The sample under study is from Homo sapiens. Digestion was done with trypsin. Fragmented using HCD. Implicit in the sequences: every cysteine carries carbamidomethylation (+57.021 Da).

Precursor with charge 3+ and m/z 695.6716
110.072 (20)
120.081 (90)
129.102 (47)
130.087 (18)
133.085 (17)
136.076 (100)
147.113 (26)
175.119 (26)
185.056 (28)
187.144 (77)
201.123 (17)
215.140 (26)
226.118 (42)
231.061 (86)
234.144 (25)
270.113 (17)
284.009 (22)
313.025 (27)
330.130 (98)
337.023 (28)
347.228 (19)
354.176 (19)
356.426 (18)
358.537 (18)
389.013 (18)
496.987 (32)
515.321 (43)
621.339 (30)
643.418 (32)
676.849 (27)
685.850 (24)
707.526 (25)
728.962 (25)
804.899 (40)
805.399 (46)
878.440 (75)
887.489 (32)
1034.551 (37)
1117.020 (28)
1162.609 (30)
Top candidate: DDVFGYPQQFEDKPALSK via the M+1 peak [toss-up, 45%]; else DDVFGYPQ(deam)QFEDKPALSK [toss-up, 40%]
Deamidation and a 13C precursor both add about 1 Da.
Source protein: Ubiquitin carboxyl-terminal hydrolase 9X (USP9X, Q93008)
Residues: 1615-1632
Interpreted peaks (best match):
y1	147.113
y2	234.144
y3	347.228
y5	515.321
y6	643.418
y8	887.489
y9	1034.551
y10	1162.609
b2	231.061
b3	330.130
y1-H2O	129.102
y1-NH3	130.087
y4-NH3^2	201.123
y12-NH3^2	685.850
PQ internal	226.118
PQQ internal	354.176
imm. F	120.081
imm. Y	136.076